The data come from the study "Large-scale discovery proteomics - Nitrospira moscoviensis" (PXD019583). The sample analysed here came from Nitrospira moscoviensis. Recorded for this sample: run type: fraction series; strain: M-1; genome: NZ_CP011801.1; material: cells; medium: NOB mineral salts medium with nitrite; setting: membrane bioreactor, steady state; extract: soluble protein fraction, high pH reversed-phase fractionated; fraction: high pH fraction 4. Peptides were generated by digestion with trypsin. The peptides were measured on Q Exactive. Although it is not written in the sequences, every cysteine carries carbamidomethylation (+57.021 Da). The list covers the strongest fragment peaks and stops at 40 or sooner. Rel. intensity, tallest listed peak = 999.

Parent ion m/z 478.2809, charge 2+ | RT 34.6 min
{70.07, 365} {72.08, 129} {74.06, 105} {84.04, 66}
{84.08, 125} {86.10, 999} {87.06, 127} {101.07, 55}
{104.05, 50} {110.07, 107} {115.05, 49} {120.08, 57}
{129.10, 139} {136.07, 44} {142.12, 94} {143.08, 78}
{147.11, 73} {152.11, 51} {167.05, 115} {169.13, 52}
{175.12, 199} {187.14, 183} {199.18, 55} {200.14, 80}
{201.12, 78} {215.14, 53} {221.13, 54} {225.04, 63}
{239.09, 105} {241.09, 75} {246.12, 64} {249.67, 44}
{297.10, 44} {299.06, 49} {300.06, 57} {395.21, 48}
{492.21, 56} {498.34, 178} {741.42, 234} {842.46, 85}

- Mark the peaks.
  175.12 [y1], 498.34 [y4], 249.67 [y4²⁺], 741.42 [y7], 842.46 [y8], 215.14 [b2], 187.14 [a2], 87.06 [internal GG-CO], 115.05 [internal GG], 70.07 [imm(P)], 74.06 [imm(T)], 84.04 [imm(E-H2O)], 86.10 [imm(L/I)]

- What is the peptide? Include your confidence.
  LTGGEPLLR
Probability: 98%
Other possibilities: none

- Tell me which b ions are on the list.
  b2.

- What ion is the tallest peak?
  m/z 86.10 is imm(L/I): the immonium ion of leucine or isoleucine.

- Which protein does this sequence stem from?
  PqqA peptide cyclase (pqqE, A0A0K2G9C3), residues 56 to 64 (shared; other genes: 1).

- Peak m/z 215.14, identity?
  The signal at m/z 215.14 corresponds to b2, namely the first 2 residues (LT), charge 1+.